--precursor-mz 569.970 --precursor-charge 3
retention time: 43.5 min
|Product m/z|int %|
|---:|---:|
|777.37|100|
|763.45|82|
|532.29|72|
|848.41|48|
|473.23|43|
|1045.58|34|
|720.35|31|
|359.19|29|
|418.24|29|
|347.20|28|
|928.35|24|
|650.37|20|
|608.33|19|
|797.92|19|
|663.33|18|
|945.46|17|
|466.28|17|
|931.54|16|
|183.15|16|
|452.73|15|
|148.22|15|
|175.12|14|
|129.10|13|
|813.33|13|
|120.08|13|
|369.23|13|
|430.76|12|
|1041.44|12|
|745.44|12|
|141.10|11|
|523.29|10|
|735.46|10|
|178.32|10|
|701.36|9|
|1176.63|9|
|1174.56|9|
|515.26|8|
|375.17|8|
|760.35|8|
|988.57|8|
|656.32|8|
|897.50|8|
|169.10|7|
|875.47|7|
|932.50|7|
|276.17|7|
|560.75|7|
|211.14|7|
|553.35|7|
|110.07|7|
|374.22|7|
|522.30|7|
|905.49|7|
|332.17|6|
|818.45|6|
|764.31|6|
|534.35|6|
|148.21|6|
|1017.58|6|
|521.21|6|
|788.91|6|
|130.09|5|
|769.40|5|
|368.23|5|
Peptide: IGIIHTGAPAGGMNAATR
Conf.: 99%
Lower-ranked matches: none found
PTMs: none; Intensity explained: 69%; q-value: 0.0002; Neutral mass: 1706.888 Da; Residues the ladder does not order: T6-A8
Interpreted peaks: 175.12: y1; 276.17: y2; 347.20: y3; 418.24: y4; 532.29: y5; 663.33: y6; 332.17: y6²⁺; 720.35: y7; 777.37: y8; 848.41: y9; 945.46: y10; 473.23: y10²⁺; 1174.56: y13; 656.32: y14²⁺; 769.40: y16²⁺; 797.92: y17²⁺; 534.35: b5; 763.45: b8; 430.76: b9²⁺; 931.54: b10; 466.28: b10²⁺; 988.57: b11; 1045.58: b12; 523.29: b12²⁺; 1176.63: b13; 515.26: y5-NH3; 760.35: y8-NH3; 788.91: y17-H2O²⁺; 745.44: b8-H2O; 735.46: a8; 1017.58: a12; 141.10: internal AP-CO; 169.10: internal AP; 110.07: imm H

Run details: Species in the dataset: Yarrowia lipolytica and Rhodotorula toruloides. Sample conditions: strain: IFO0880; material: cells; method: label-free data-dependent acquisition, Orbitrap Fusion Lumos. The digesting enzyme was trypsin. How were the ions fragmented? By HCD.